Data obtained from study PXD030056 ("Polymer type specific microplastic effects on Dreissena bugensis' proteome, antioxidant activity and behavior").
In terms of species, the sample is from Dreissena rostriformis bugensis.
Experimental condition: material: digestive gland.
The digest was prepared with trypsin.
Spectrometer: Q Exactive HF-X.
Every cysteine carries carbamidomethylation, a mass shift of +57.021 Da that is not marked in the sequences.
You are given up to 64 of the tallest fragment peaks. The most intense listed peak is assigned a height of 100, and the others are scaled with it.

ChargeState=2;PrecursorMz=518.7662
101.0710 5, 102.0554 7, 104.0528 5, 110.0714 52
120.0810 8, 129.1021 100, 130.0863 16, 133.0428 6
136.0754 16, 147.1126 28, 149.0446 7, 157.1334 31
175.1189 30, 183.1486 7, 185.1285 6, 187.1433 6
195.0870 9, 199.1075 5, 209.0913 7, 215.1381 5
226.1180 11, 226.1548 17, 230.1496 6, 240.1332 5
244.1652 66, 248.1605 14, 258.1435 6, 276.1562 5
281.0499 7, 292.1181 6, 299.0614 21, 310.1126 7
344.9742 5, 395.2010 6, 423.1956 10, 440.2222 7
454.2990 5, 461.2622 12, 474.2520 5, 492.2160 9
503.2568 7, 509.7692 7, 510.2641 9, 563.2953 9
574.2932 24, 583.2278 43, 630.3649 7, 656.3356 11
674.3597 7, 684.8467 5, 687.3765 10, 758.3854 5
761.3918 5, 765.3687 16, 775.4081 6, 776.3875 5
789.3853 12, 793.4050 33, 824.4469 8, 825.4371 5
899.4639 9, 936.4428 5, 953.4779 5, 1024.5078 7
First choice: HGDICPLPK, probability 0.99
Modifications: only the fixed ones | Chemical formula: C45H73N13O13S | Monoisotopic mass: 1035.5172 Da | Mass error: +0.7 ppm | Bond coverage: 7 of 8 | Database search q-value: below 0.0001 | Source protein: Serine palmitoyltransferase 1 (DPMN_073902, A0A9D4BL46) | Protein positions: 254-262
Ions assigned:
mz,ion
147.1126,y1
244.1652,y2
454.2990,y4
899.4639,y8
195.0870,b2
310.1126,b3
423.1956,b4
583.2278,b5
292.1181,b5^2
129.1021,y1-H2O
130.0863,y1-NH3
226.1548,y2-H2O
395.2010,a4
110.0714,imm. H
133.0428,imm. C(cam)